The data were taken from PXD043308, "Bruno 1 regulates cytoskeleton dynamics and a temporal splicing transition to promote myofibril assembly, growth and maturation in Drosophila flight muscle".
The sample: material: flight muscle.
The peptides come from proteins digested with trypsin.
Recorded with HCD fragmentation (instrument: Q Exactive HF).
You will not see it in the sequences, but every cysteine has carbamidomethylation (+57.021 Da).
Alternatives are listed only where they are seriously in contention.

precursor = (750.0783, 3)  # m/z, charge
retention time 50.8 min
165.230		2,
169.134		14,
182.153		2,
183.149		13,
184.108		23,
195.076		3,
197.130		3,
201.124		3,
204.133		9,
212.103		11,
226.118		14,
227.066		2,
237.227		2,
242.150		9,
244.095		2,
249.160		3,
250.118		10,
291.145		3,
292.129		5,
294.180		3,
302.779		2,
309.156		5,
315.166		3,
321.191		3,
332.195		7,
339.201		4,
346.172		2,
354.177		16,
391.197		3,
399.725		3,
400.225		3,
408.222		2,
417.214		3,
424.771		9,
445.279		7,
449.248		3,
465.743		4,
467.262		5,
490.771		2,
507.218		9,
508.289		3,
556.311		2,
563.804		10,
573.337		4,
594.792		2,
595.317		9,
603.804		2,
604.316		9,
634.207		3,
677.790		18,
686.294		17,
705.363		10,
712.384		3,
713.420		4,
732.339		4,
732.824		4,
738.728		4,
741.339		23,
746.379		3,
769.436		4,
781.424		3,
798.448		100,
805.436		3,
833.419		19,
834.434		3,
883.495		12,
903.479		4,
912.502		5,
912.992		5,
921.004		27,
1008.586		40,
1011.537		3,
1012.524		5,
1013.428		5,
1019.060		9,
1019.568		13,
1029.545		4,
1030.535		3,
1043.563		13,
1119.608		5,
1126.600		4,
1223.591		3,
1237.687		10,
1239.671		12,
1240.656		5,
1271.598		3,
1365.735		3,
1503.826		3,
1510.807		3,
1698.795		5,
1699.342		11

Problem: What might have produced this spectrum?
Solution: NPPVPQLHQTQPIPQQLQGK (confidence 0.99)

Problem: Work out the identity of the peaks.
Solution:
y7 798.448
y9 1008.586
y16 2+ 921.004
a2 184.108
internal-PQQ 354.177
internal-PQ 226.118
internal-PV-CO 169.134
y18 2+ isotope 1019.568
b8 883.495
b2 212.103
y11 1237.687
internal-PQQLQ 595.317
internal-PQLHQ 604.316
y18 2+ 1019.060
y2 204.133
internal-QL 242.150
y4 445.279
y3 332.195
internal-IPQQ 467.262
b3-NH3 292.129
b11 1240.656
y16-NH3 2+ 912.502
b3 309.156
y10-NH3 1119.608
y5 573.337
internal-PQL 339.201
internal-PPV 294.180
y12 1365.735
y7 2+ isotope 400.225
y7 2+ 399.725
b9 1011.537
b2-NH3 195.076
y7-NH3 781.424
b4-NH3 391.197
internal-PV 197.130
b3-H2O 291.145
y3-NH3 315.166
b4 408.222
y5-NH3 556.311

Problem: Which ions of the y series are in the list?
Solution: y2, y3, y4, y5, y7, y9, y11, y12, y16 and y18.

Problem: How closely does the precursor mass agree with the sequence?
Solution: The calculated m/z comes out at 750.0781, for an error of +0.3 ppm.

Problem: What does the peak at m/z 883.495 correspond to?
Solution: The peak at m/z 883.495 is assigned to b8, which represents the first 8 residues (NPPVPQLH), charge 1+.